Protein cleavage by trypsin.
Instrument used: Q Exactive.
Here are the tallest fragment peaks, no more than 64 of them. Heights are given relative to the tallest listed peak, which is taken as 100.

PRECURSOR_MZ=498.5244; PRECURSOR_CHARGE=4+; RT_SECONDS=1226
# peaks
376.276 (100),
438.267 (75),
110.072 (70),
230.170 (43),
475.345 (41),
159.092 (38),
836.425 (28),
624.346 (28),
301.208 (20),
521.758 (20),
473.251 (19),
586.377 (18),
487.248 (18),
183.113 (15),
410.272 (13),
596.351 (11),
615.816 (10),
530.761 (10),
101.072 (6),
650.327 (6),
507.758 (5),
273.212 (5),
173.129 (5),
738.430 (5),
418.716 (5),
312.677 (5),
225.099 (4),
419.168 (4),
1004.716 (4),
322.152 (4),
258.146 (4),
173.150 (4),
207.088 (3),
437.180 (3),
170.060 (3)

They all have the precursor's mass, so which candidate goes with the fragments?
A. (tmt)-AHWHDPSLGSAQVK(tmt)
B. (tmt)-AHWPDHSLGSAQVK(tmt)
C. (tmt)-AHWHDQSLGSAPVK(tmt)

The peptide is (tmt)-AHWPDHSLGSAQVK(tmt) (B).

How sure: secure, 99%
Peak labels: 101.072 [imm. Q], 110.072 [imm. H], 159.092 [imm. W], 207.088 [internal HS-H2O], 225.099 [internal HS], 230.170 [intact tag], 258.146 [internal SLG], 273.212 [a(1)], 301.208 [b(1)], 312.677 [b(3)++], 376.276 [y(1)], 410.272 [a(2)], 418.716 [b(5)++], 437.180 [internal PDHS], 438.267 [b(2)], 475.345 [y(2)], 487.248 [b(6)++], 521.758 [b(7)-H2O++], 530.761 [b(7)++], 586.377 [y(3)-NH3], 596.351 [a(3)], 615.816 [b(9)++], 624.346 [b(3)], 650.327 [b(10)-H2O++], 836.425 [b(5)]